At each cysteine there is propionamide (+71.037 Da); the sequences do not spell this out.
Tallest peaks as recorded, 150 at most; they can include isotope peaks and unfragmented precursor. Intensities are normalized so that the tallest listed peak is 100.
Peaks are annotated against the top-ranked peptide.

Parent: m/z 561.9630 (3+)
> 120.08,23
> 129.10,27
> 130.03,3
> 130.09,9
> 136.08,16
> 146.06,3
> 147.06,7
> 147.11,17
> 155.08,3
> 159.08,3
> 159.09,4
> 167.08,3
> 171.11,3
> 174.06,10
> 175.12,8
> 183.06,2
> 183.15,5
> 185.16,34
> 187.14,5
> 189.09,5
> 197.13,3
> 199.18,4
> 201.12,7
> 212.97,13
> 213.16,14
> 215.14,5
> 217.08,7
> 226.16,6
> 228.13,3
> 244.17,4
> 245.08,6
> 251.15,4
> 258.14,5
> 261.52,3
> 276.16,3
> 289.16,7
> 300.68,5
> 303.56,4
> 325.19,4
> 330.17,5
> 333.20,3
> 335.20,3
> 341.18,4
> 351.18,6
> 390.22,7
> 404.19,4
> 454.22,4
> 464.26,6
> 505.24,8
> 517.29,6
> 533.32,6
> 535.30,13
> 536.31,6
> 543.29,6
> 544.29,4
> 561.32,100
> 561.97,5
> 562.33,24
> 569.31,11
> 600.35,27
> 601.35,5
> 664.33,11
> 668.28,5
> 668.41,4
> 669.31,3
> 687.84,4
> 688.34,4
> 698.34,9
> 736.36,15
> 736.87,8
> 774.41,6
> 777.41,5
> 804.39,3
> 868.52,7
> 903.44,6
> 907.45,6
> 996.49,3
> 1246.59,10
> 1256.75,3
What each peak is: 147.11 is y1, 333.20 is y2, 390.22 is y3, 600.35 is y5, 300.68 is y5^2+, 774.41 is y6, 903.44 is y7, 1246.59 is y10, 687.84 is y11^2+, 736.36 is y12^2+, 213.16 is b2, 129.10 is y1-H2O, 130.09 is y1-NH3, 536.31 is b5-NH3, 185.16 is a2, 561.97 is parent^3+, 341.18 is internal-PKD, 698.34 is internal-PKDDIE, 159.09 is Imm-W, 601.35 is y5 13C, 688.34 is y11^2+ 13C, 736.87 is y12^2+ 13C
Best candidate: VLPKDDIECPLGWK 99%
Modified residues: only the fixed ones
Monoisotopic mass: 1682.8702 Da
Matched intensity: 34%
Cleavages seen: 9 of 13
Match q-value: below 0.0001
Observed mass: 1682.867 Da
Residues whose order the peaks leave open: V1-L2, D5-I7, P10-L11

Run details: organism=Bos taurus. Kidney cortex and medulla powder was lysed, separated by SDS-PAGE, and each lane cut into 10 slices for in-gel trypsin digestion. Peptides were run on EASY-nLC 1200 C18 nanoLC with a Q Exactive HF Orbitrap; slice data merged per animal. Sample details: strain: German Holstein; material: kidney cortex and medulla; medium: total mixed ration, 15% crude protein. The proteins had been digested by trypsin. Mass spectrometer used: Q Exactive HF.